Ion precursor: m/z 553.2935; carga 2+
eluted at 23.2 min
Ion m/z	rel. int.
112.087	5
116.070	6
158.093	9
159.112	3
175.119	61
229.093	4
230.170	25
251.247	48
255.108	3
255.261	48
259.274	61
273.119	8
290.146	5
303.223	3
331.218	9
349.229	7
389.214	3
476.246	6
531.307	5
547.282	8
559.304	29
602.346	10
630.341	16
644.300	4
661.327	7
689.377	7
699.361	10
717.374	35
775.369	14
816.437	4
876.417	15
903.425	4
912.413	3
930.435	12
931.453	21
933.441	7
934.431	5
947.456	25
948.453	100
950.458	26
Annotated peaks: 175.119 y1; 290.146 y2; 389.214 y3; 476.246 y4; 547.282 y5; 661.327 y6; 775.369 y7; 331.218 b1; 559.304 b3; 630.341 b4; 717.374 b5; 816.437 b6; 158.093 y1-NH3; 273.119 y2-NH3; 644.300 y6-NH3; 699.361 b5-H2O; 303.223 a1; 531.307 a3; 602.346 a4; 689.377 a5; 112.087 imm(R-NH3); 230.170 intact tag
Assignment: (+229.16)-TNNASVDR (prob. 0.99)
Modifications: a TMT 6/10/11-plex tag on the N-terminus
Share of listed intensity explained: 42%
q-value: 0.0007

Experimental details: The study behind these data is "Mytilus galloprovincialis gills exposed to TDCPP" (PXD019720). The material is from Mytilus galloprovincialis. Protease for the digest: trypsin. For these measurements the instrument was LTQ Orbitrap Elite.